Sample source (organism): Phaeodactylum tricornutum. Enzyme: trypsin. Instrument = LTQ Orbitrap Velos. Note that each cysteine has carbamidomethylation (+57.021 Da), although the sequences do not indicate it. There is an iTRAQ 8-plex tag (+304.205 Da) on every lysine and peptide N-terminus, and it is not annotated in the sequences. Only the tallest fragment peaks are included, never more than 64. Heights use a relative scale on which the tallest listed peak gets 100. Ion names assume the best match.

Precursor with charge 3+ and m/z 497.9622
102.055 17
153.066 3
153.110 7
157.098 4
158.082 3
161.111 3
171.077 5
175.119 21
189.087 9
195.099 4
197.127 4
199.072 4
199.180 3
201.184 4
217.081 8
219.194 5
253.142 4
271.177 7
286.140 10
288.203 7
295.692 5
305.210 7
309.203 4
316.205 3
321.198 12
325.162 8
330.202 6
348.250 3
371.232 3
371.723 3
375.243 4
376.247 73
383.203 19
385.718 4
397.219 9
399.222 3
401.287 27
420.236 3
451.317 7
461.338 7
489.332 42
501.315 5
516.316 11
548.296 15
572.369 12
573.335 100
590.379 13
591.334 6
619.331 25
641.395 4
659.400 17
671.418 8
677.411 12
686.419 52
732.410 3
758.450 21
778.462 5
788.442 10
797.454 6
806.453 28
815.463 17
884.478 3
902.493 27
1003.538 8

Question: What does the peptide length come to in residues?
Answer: The peptide has 11 residues.

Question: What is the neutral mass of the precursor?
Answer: Neutral mass: 1490.865 Da; formula: (m/z − 1.00728) × 3.

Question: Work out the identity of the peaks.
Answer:
m/z 102.055: immonium E
m/z 171.077: internal-TS-H2O
m/z 175.119: y1
m/z 189.087: internal-TS
m/z 199.072: internal-SE-H2O
m/z 217.081: internal-SE
m/z 271.177: y2-NH3
m/z 286.140: internal-LGD
m/z 288.203: y2
m/z 305.210: cleaved tag
m/z 348.250: a1
m/z 376.247: b1
m/z 399.222: y7-H2O(2+)
m/z 401.287: y3
m/z 461.338: a2
m/z 489.332: b2
m/z 516.316: y4
m/z 572.369: b3-H2O
m/z 573.335: y5
m/z 590.379: b3
m/z 659.400: b4-H2O
m/z 677.411: b4
m/z 686.419: y6
m/z 778.462: a5
m/z 788.442: b5-H2O
m/z 797.454: y7-H2O
m/z 806.453: b5
m/z 815.463: y7
m/z 884.478: y8-H2O
m/z 902.493: y8
m/z 1003.538: y9

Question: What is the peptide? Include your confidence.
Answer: ALTSELGDLIR
Probability correct: 99%
Could also be: -